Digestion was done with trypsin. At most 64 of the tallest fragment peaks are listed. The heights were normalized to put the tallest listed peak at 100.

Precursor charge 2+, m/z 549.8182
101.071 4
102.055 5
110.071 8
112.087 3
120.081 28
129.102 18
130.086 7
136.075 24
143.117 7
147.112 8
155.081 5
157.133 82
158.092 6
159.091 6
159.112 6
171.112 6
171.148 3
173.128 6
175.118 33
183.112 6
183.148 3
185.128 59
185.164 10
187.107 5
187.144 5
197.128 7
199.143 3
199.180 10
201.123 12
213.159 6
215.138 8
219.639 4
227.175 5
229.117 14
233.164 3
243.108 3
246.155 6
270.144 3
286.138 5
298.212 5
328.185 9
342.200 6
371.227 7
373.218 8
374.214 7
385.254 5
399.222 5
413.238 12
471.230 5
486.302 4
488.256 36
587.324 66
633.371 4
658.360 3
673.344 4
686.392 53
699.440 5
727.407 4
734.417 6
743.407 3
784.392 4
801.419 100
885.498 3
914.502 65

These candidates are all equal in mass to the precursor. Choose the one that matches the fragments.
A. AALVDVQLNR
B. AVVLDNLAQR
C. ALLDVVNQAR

Which one? C, ALLDVVNQAR.

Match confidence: firm
Peak annotations:
101.071: imm. Q
112.087: imm. R-NH3
157.133: a2
158.092: y1-NH3
171.148: int VV-CO
175.118: y1
185.128: b2
199.143: int VV
199.180: int LL-CO
201.123: int LD-CO
227.175: int LL
229.117: int LD
243.108: int NQ
246.155: y2
298.212: b3
328.185: int LDV
342.200: int LLD
374.214: y3
413.238: b4
471.230: y4-NH3
488.256: y4
587.324: y5
686.392: y6
784.392: y7-NH3
801.419: y7
914.502: y8